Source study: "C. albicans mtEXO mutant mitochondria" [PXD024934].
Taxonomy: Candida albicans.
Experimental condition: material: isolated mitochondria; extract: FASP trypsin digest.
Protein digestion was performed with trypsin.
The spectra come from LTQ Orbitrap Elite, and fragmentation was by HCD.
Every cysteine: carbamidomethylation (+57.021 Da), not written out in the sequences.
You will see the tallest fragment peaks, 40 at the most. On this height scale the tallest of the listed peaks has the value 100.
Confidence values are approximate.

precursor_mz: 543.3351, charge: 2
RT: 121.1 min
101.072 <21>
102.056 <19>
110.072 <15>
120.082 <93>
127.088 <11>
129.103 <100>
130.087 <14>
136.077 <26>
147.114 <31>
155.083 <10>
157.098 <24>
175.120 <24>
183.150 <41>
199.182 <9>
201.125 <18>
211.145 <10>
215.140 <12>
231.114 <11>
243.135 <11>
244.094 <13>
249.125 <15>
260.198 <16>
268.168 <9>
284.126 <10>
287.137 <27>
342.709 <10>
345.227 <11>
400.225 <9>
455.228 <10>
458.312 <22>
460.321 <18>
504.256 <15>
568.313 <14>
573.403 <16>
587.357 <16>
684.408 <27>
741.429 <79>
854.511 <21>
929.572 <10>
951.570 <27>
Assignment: GVENIISLIK
Chance of being right: 0.99
Alternative assignments: -
Elemental formula: C49H88N12O15
Precursor mass error: +5.9 ppm
Intensity explained: 26%
Bonds covered: 4 of 9
Organism: Candida albicans
Precursor neutral mass: 1084.656 Da
Stretches of unproven order: G1-V2, E3-I5, I6-L8
Peak labels: {"129.103": "a2+", "147.114": "y1+", "157.098": "b2+", "102.056": "immonium E", "573.403": "y5+", "260.198": "y2+", "130.087": "y1-NH3+", "929.572": "y8+"}